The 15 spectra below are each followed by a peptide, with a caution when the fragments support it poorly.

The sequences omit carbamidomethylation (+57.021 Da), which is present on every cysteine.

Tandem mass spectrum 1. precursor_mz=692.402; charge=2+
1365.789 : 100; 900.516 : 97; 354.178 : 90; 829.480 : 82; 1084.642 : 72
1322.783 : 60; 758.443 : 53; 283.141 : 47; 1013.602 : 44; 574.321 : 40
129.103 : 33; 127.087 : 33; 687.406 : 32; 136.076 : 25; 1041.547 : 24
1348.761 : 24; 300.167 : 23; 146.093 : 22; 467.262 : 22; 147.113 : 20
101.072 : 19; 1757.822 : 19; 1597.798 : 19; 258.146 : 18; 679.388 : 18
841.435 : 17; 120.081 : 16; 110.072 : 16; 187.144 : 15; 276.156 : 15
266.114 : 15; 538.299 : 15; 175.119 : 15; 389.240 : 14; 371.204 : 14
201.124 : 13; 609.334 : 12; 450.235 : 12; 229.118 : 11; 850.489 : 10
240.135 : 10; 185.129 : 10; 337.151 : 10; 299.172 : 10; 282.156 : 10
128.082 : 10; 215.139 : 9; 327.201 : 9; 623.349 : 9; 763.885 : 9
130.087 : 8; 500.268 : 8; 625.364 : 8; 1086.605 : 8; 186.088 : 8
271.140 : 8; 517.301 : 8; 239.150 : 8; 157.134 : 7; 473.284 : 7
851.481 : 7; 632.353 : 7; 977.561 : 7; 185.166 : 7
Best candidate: QK(carb)ALAAALGQIEK
Match confidence: fairly high
Modified residues: carbamylation on K2 | Molecular formula: C60H106N18O19 | Bonds covered: 11 of 12 | Source protein: Protein RecA (recA, A0AB37VF55) | Taxon: Enterobacter cloacae | Observed mass: 1382.789 Da
Peak annotations: 101.072: a1, 129.103: y1-18, 130.087: y1-17, 147.113: y1, 157.134: int(AL-28), 185.129: int(AL), 186.088: int(GQ), 258.146: y2-18, 276.156: y2, 282.156: b2-18, 283.141: b2-17, 299.172: int(LGQ), 300.167: b2, 327.201: int(ALAA), 354.178: b3-17, 371.204: b3, 389.240: y3, 467.262: b4-17, 500.268: y4-17, 517.301: y4, 538.299: b5-17, 574.321: y5, 609.334: b6-17, 679.388: b7-18, 687.406: y6, 758.443: y7, 829.480: y8, 900.516: y9, 977.561: b10-18, 1013.602: y10, 1084.642: y11

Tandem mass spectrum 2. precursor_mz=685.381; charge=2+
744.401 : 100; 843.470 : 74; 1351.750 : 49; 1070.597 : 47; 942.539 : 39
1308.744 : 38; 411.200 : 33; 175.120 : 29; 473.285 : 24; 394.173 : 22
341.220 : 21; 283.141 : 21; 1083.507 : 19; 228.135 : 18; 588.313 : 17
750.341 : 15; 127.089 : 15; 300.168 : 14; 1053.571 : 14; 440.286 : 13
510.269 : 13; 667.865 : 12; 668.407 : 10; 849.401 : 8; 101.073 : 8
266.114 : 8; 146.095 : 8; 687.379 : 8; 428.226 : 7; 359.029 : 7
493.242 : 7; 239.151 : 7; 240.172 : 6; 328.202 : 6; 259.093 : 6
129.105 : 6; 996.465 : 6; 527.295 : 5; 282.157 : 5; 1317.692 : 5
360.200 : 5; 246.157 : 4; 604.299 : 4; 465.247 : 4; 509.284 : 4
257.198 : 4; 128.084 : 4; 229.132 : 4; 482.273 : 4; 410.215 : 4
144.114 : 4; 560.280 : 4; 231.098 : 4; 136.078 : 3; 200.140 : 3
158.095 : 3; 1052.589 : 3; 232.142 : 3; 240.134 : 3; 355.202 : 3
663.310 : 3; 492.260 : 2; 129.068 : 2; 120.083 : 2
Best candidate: QK(carb)QVVGVDINAR
Match confidence: fairly high
Modified residues: carbamylation on K2 | Molecular formula: C57H100N20O19 | Bonds covered: 10 of 11 | Observed mass: 1368.747 Da
Peak annotations: 158.095: y1-17, 175.120: y1, 200.140: int(QV-28), 228.135: int(QV), 229.132: y2-17, 246.157: y2, 282.157: b2-18, 283.141: b2-17, 300.168: b2, 360.200: y3, 410.215: b3-18, 411.200: b3-17, 428.226: b3, 473.285: y4, 509.284: b4-18, 510.269: b4-17, 527.295: b4, 588.313: y5, 687.379: y6, 744.401: y7, 843.470: y8, 942.539: y9, 1052.589: y10-18, 1053.571: y10-17, 1070.597: y10

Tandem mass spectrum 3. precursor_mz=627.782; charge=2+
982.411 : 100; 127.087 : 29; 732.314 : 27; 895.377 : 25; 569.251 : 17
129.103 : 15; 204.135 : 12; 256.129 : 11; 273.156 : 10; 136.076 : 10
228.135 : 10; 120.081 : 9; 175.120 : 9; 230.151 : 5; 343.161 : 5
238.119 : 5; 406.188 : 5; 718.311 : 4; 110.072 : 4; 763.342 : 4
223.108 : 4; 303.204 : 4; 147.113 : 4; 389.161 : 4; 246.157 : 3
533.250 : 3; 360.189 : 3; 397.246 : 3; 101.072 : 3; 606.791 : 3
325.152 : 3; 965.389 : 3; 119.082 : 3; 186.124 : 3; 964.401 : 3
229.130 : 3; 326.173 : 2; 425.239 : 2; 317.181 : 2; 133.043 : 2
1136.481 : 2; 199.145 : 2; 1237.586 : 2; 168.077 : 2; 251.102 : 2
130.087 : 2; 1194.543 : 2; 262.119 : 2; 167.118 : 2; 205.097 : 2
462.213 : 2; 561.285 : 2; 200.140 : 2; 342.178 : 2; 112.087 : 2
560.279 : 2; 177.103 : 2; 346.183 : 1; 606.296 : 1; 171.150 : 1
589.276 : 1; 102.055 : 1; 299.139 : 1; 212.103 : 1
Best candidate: TK(carb)SYYYCAR
Match confidence: fairly high
Modified residues: carbamylation on K2 | Molecular formula: C55H79N15O17S | Bonds covered: 7 of 8 | Observed mass: 1253.549 Da
Peak annotations: 112.087: imm R-17, 133.043: imm C(cam), 136.076: imm Y, 175.120: y1, 223.108: int(SY-28), 229.130: y2-17, 246.157: y2, 251.102: int(SY), 256.129: b2-17, 273.156: b2, 342.178: b3-18, 343.161: b3-17, 360.189: b3, 389.161: y3-17, 406.188: y3, 569.251: y4, 732.314: y5, 895.377: y6, 964.401: y7-18, 965.389: y7-17, 982.411: y7, 1136.481: y8-17

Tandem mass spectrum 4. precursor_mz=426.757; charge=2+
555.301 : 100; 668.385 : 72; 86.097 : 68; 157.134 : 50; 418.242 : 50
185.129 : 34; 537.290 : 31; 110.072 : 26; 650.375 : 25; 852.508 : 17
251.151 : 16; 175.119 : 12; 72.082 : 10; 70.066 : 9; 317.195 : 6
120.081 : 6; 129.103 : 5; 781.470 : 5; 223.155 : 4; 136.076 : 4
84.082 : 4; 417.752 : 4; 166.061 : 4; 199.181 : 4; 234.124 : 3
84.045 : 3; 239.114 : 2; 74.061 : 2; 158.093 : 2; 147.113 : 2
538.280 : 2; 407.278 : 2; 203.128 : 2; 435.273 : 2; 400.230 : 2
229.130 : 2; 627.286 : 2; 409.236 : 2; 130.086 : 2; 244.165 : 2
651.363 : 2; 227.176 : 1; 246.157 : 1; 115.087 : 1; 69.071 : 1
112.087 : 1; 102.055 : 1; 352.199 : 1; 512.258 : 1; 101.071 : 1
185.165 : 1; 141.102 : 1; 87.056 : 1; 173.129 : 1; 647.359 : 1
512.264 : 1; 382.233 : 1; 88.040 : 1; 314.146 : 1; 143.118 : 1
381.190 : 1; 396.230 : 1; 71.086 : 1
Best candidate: AILHTAAR
Match confidence: high
Modified residues: none | Molecular formula: C37H65N13O10 | Bonds covered: 7 of 7 | Observed mass: 851.499 Da | Specificity: one end was not made by the enzyme
Peak annotations: 74.061: imm T, 86.097: imm L/I, 110.072: imm H, 112.087: imm R-17, 157.134: a2, 158.093: y1-17, 175.119: y1, 185.129: b2, 199.181: int(IL-28), 223.155: int(LH-28), 227.176: int(IL), 229.130: y2-17, 239.114: int(HT), 246.157: y2, 251.151: int(LH), 317.195: y3, 352.199: int(LHT), 381.190: int(HTAA), 382.233: y7-18^2, 400.230: y4-18, 407.278: a4, 417.752: p-18^2, 418.242: y4, 435.273: b4, 537.290: y5-18, 538.280: y5-17, 555.301: y5, 650.375: y6-18, 651.363: y6-17, 668.385: y6, 781.470: y7, 852.508: p

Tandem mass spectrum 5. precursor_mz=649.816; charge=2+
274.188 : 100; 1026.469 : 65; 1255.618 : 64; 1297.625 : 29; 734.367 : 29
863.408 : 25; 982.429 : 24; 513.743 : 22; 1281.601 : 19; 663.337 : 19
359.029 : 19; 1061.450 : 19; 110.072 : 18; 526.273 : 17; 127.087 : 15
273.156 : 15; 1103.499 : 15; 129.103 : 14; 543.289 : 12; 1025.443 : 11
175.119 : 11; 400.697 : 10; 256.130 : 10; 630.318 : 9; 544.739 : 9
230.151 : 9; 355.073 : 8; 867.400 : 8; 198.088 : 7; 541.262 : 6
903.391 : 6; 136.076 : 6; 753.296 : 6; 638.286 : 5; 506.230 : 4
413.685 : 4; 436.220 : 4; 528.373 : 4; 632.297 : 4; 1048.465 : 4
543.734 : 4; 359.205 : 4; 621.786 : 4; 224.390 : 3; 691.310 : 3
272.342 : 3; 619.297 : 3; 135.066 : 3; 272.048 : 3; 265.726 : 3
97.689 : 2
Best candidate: TK(carb)YEAHHDVR
Match confidence: fairly high
Modified residues: carbamylation on K2 | Molecular formula: C55H83N19O18 | Bonds covered: 7 of 9 | Observed mass: 1297.617 Da
Peak annotations: 110.072: imm H, 136.076: imm Y, 175.119: y1, 256.130: b2-17, 273.156: b2, 274.188: y2, 436.220: b3, 513.743: y8^2, 526.273: y4, 663.337: y5, 734.367: y6, 863.408: y7, 1025.443: b8, 1026.469: y8

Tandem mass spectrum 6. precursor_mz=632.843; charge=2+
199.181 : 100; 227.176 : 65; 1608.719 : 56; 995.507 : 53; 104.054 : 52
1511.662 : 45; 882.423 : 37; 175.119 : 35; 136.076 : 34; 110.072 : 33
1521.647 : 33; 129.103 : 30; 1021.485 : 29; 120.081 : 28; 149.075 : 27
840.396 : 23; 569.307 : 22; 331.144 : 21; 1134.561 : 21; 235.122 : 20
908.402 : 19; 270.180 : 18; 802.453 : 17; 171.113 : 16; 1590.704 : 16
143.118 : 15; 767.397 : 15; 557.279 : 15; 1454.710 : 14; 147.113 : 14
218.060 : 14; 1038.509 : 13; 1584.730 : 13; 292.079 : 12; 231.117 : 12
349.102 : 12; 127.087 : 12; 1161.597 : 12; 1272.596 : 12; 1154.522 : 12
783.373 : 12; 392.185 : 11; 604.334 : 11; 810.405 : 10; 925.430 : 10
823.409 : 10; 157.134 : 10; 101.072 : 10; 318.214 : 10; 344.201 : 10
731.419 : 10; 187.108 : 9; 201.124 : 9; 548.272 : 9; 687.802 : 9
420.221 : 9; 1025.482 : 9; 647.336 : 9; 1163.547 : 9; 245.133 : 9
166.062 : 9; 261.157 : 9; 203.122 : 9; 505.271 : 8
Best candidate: ILLDYVDDK(carb)K
Match confidence: fairly high
Modified residues: carbamylation on K9 | Molecular formula: C57H93N13O19 | Bonds covered: 7 of 9 | Source protein: DEAD/DEAH box helicase family protein (HWQ14_10605, A0A7H8UE78) | Taxon: Enterobacter cloacae | Observed mass: 1263.671 Da
Peak annotations: 129.103: y1-18, 136.076: imm Y, 147.113: y1, 199.181: a2, 227.176: b2, 318.214: y2, 392.185: int(LDY), 505.271: int(LLDY), 548.272: y4, 647.336: y5, 810.405: y6, 908.402: y7-17, 925.430: y7, 1021.485: y8-17, 1038.509: y8, 1134.561: y9-17

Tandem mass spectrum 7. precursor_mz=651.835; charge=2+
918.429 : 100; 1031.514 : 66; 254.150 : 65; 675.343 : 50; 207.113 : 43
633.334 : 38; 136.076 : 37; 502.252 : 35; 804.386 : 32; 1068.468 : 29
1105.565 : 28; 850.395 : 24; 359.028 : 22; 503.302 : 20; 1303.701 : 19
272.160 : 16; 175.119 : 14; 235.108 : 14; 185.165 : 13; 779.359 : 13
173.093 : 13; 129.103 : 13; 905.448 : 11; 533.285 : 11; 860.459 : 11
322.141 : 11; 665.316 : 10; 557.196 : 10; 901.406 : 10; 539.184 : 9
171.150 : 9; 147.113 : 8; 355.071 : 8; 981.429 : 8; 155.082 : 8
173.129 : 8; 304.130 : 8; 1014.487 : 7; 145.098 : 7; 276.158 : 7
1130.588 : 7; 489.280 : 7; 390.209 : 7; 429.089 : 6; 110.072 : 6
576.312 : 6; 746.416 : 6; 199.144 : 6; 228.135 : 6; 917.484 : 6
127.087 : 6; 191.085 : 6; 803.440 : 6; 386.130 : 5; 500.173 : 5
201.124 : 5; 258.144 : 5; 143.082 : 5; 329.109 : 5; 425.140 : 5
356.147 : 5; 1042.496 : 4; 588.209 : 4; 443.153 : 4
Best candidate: ATVINEGDINTR
Match confidence: medium
Observed mass: 1301.655 Da
Peak annotations: 145.098: a2, 155.082: b2-18, 173.093: b2, 173.129: int(TV-28), 175.119: y1, 201.124: int(TV), 228.135: int(IN), 254.150: b3-18, 272.160: b3, 390.209: y3, 675.343: y6, 804.386: y7, 901.406: y8-17, 918.429: y8, 1014.487: y9-17, 1031.514: y9, 1130.588: y10

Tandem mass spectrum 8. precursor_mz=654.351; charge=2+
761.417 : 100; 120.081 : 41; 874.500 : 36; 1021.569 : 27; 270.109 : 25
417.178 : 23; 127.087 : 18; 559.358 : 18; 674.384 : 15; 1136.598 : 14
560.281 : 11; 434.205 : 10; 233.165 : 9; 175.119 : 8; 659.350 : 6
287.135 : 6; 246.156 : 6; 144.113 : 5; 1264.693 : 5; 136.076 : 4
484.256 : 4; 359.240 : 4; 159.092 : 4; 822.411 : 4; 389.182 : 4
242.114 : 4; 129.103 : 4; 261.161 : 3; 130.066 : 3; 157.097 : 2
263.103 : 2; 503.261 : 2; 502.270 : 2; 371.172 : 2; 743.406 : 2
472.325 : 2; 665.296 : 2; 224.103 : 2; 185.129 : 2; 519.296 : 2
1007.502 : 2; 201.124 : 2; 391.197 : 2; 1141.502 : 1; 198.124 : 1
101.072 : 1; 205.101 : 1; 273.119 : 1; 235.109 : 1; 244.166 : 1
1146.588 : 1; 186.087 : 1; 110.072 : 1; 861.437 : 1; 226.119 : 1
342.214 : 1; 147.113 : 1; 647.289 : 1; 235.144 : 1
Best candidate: K(carb)DFISDSILAR
Match confidence: fairly high
Modified residues: carbamylation on K1 | Molecular formula: C57H94N16O19 | Bonds covered: 10 of 10 | Observed mass: 1306.687 Da
Peak annotations: 120.081: imm F, 144.113: a1, 175.119: y1, 185.129: int(LA), 201.124: int(IS), 233.165: int(FI-28), 235.109: int(DF-28), 246.156: y2, 261.161: int(FI), 263.103: int(DF), 270.109: b2-17, 287.135: b2, 342.214: y3-17, 359.240: y3, 417.178: b3-17, 434.205: b3, 472.325: y4, 559.358: y5, 674.384: y6, 743.406: y7-18, 761.417: y7, 874.500: y8, 1021.569: y9, 1136.598: y10

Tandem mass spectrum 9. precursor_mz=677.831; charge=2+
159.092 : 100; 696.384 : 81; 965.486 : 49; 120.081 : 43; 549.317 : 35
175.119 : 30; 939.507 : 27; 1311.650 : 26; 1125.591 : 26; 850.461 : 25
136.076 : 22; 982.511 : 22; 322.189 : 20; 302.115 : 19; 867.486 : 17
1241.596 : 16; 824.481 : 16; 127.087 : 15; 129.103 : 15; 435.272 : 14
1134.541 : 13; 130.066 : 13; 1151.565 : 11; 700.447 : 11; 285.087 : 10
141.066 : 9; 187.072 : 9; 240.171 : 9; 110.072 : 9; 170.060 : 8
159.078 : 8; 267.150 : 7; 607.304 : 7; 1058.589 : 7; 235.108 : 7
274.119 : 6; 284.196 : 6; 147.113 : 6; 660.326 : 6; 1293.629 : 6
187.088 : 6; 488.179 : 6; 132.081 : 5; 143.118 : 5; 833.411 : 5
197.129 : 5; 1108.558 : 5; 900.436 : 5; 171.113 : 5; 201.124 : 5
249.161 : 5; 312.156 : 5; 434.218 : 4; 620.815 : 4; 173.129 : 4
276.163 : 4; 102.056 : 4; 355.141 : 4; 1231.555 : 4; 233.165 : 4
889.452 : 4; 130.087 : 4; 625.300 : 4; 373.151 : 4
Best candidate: ADWDK(carb)FNLFR
Match confidence: fairly high
Modified residues: carbamylation on K5 | Molecular formula: C63H87N17O17 | Bonds covered: 8 of 9 | Source protein: Na(+)-translocating NADH-quinone reductase subunit F (nqrF, A0AAW6NN92) | Taxon: Enterobacter cloacae | Observed mass: 1353.647 Da
Peak annotations: 120.081: imm F, 159.078: a2, 159.092: imm W, 175.119: y1, 187.072: b2, 274.119: int(DW-28), 302.115: int(DW), 322.189: y2, 355.141: b3-18, 373.151: b3, 435.272: y3, 488.179: b4, 549.317: y4, 696.384: y5, 850.461: y6-17, 867.486: y6, 965.486: y7-17, 982.511: y7, 1151.565: y8-17

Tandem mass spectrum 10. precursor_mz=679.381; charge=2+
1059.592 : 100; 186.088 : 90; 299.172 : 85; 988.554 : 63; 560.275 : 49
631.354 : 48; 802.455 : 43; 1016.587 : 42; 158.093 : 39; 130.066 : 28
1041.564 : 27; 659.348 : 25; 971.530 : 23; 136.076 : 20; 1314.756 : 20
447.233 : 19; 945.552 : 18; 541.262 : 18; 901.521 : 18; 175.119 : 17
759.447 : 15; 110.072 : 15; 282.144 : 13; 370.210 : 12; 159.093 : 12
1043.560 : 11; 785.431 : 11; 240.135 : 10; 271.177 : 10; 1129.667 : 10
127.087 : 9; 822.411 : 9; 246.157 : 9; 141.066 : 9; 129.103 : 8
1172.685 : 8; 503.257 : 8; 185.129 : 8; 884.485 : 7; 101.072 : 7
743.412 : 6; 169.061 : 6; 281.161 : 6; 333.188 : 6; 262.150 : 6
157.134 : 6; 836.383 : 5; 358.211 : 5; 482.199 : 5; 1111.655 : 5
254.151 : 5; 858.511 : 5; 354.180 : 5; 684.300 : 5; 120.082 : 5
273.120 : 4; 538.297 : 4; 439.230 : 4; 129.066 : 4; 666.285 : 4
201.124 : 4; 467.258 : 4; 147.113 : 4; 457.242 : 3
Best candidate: NAIASVK(carb)AINASR
Match confidence: fairly high
Modified residues: carbamylation on K7 | Molecular formula: C56H100N20O19 | Bonds covered: 10 of 12 | Observed mass: 1356.747 Da
Peak annotations: 157.134: int(AI-28), 158.093: a2, 169.061: b2-17, 175.119: y1, 185.129: int(AI), 186.088: b2, 262.150: y2, 271.177: a3, 273.120: int(NAS), 281.161: b3-18, 282.144: b3-17, 299.172: b3, 333.188: y3, 358.211: int(SVK(carb)), 370.210: b4, 439.230: b5-18, 447.233: y4, 457.242: b5, 538.297: b6-18, 631.354: y6, 785.431: y7-17, 802.455: y7, 901.521: y8, 971.530: y9-17, 988.554: y9, 1059.592: y10, 1172.685: y11

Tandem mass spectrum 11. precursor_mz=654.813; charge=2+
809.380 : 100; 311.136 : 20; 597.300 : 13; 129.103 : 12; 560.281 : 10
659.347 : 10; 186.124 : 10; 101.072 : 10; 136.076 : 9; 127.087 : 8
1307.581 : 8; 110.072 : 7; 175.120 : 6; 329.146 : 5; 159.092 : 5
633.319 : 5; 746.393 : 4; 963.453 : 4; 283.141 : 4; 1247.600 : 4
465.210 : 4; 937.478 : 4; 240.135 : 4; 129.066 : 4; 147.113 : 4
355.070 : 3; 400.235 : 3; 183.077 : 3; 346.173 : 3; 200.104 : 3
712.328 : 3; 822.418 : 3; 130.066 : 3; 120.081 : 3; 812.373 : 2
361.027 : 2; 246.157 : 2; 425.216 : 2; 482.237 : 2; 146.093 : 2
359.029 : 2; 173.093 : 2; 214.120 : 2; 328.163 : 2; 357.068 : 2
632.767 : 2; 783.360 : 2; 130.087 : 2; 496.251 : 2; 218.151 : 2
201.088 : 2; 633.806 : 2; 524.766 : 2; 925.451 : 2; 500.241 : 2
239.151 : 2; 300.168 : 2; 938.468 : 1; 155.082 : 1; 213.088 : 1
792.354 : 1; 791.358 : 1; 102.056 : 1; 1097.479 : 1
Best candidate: EAQK(carb)PDTASYR
Match confidence: fairly high
Modified residues: carbamylation on K4 | Molecular formula: C54H85N17O21 | Bonds covered: 8 of 10 | Observed mass: 1307.611 Da
Peak annotations: 101.072: imm Q, 102.056: a1, 136.076: imm Y, 173.093: a2, 175.120: y1, 183.077: b2-18, 200.104: int(AQ), 201.088: b2, 213.088: int(PD), 300.168: int(QK(carb)), 311.136: b3-18, 329.146: b3, 425.216: y3, 482.237: b4-18, 496.251: y4, 500.241: b4, 597.300: b5, 712.328: b6, 792.354: y7-17, 809.380: y7, 963.453: y8-17

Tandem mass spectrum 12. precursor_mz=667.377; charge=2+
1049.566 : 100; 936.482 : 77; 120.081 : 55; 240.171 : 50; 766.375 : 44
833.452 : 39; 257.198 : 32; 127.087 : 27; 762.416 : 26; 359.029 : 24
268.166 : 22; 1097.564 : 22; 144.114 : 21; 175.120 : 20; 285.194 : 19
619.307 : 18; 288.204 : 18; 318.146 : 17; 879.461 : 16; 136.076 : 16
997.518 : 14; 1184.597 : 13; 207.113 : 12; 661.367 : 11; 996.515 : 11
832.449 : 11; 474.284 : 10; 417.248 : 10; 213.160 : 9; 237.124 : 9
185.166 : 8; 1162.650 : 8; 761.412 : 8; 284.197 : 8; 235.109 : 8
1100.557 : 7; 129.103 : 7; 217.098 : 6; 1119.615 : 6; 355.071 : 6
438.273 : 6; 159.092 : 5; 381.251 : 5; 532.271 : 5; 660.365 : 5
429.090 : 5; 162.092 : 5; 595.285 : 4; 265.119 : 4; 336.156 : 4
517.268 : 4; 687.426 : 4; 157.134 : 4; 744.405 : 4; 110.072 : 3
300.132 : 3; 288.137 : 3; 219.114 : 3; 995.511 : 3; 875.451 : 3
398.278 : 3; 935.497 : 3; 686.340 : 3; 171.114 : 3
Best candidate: K(carb)ILGLFSDELR
Match confidence: fairly high
Modified residues: carbamylation on K1 | Molecular formula: C60H100N16O18 | Bonds covered: 10 of 10 | Source protein: DEAD/DEAH box helicase family protein (HWQ14_10605, A0A7H8UE78) | Taxon: Enterobacter cloacae | Observed mass: 1332.739 Da
Peak annotations: 120.081: imm F, 144.114: a1, 171.114: int(LG), 175.120: y1, 207.113: int(FS-28), 217.098: int(FS-18), 235.109: int(FS), 257.198: a2, 268.166: b2-17, 284.197: int(ILG), 285.194: b2, 288.204: y2, 381.251: b3-17, 398.278: b3, 417.248: y3, 438.273: b4-17, 532.271: y4, 619.307: y5, 766.375: y6, 879.461: y7, 936.482: y8, 1049.566: y9, 1162.650: y10

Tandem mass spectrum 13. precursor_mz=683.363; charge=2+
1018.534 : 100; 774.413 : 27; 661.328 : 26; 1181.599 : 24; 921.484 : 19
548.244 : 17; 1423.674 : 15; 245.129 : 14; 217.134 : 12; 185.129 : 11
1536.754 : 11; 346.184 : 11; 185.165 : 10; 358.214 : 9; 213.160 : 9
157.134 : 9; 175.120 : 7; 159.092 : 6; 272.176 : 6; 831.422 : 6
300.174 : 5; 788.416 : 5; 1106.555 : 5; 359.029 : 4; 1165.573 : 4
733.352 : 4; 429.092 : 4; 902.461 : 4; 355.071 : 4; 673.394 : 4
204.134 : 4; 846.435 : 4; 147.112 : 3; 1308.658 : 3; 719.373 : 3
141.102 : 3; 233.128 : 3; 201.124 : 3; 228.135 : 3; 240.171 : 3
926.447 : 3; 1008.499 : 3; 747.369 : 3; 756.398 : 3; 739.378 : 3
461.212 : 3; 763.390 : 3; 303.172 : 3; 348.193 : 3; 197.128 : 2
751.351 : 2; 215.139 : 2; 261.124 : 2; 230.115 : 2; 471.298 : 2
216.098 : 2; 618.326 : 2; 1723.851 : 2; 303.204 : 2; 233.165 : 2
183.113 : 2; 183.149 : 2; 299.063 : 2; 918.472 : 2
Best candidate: ALYPFLLSN(deam)GNR
Match confidence: high
Modified residues: deamidation on N9 | Molecular formula: C63H96N16O18 | Bonds covered: 9 of 11 | Source protein: Aminopeptidase N (pepN, A0A7H8UIF1) | Taxon: Enterobacter cloacae | Observed mass: 1364.711 Da
Peak annotations: 157.134: a2, 175.120: y1, 183.113: int(LS-18), 185.129: b2, 201.124: int(LS), 217.134: int(PF-28), 233.128: int(YP-28), 245.129: int(PF), 261.124: int(YP), 346.184: y3, 348.193: b3, 358.214: int(PFL), 461.212: y4, 471.298: int(PFLL), 548.244: y5, 661.328: y6, 756.398: y7-18, 774.413: y7, 921.484: y8, 1018.534: y9, 1181.599: y10

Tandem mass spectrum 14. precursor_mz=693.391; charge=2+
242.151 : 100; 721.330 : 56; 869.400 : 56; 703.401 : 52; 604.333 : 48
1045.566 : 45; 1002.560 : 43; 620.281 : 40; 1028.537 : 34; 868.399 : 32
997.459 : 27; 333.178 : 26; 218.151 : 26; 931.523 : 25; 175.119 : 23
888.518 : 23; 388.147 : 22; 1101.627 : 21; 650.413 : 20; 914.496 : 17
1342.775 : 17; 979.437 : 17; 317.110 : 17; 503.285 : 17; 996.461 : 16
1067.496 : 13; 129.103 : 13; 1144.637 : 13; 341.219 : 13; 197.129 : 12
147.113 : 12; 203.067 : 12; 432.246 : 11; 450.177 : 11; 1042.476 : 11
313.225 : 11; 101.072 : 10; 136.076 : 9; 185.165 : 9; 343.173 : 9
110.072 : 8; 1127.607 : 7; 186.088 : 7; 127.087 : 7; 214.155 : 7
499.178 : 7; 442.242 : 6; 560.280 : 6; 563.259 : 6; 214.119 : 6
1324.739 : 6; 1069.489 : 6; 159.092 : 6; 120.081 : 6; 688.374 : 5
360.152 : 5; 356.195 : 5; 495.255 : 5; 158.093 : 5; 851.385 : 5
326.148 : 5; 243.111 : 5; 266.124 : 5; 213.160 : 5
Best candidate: GAIVNGK(carb)VTAVDAK
Match confidence: fairly high
Modified residues: carbamylation on K7 | Molecular formula: C59H104N18O20 | Bonds covered: 10 of 13 | Source protein: 30S ribosomal protein S1 (rpsA, A0A144M1H7) | Taxon: Enterobacter cloacae | Observed mass: 1384.767 Da
Peak annotations: 101.072: a2, 129.103: y1-18, 147.113: y1, 185.165: int(IV-28), 213.160: int(IV), 214.119: int(VN), 214.155: a3, 218.151: y2, 242.151: b3, 313.225: a4, 333.178: y3, 341.219: b4, 343.173: int(NGK(carb)), 432.246: y4, 442.242: int(VNGK(carb)), 495.255: b6-17, 503.285: y5, 604.333: y6, 703.401: y7, 914.496: y9-17, 931.523: y9, 1028.537: y10-17, 1045.566: y10, 1127.607: y11-17, 1144.637: y11

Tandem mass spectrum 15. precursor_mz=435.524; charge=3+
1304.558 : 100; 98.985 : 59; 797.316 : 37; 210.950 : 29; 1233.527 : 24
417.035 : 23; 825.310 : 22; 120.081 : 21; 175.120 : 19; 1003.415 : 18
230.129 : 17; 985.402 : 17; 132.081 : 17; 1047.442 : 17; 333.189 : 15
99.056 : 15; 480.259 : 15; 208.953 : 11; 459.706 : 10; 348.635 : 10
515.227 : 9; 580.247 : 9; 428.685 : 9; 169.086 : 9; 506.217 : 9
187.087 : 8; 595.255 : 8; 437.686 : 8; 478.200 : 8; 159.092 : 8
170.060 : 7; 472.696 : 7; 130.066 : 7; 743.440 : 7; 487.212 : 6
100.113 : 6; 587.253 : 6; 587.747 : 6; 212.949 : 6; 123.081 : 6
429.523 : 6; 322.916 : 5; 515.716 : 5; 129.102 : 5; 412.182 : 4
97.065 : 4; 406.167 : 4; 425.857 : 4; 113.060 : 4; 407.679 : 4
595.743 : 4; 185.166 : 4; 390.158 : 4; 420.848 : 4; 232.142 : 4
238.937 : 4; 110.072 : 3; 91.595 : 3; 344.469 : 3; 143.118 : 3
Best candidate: AWEALSEFTGR, carrying a calcium ion in place of two protons (+37.947 Da) at an undetermined site
Match confidence: fairly high
Source protein: nitrate reductase (quinone) (HWQ14_14855, A0A7H8UGL1) | Taxon: Enterobacter cloacae | Observed mass: 1303.550 Da
Peak annotations: 120.081: imm F, 159.092: imm W, 175.120: y1, 230.129: a2, 232.142: y2, 333.189: y3, 429.523: p-18^3, 459.706: y8^2, 480.259: y4, 515.227: y9-18^2, 515.716: y9-17^2, 797.316: a7, 825.310: b7, 1047.442: y9, 1233.527: y10, 1304.558: p

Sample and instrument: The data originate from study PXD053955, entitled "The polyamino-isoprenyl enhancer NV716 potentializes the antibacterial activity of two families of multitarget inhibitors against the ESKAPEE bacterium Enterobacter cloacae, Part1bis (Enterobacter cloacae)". Source species: Enterobacter cloacae. Protein cleavage by trypsin. For these measurements the instrument was Q Exactive Plus. Multiply charged fragments may be listed at their singly charged m/z, since the data were charge-deconvoluted.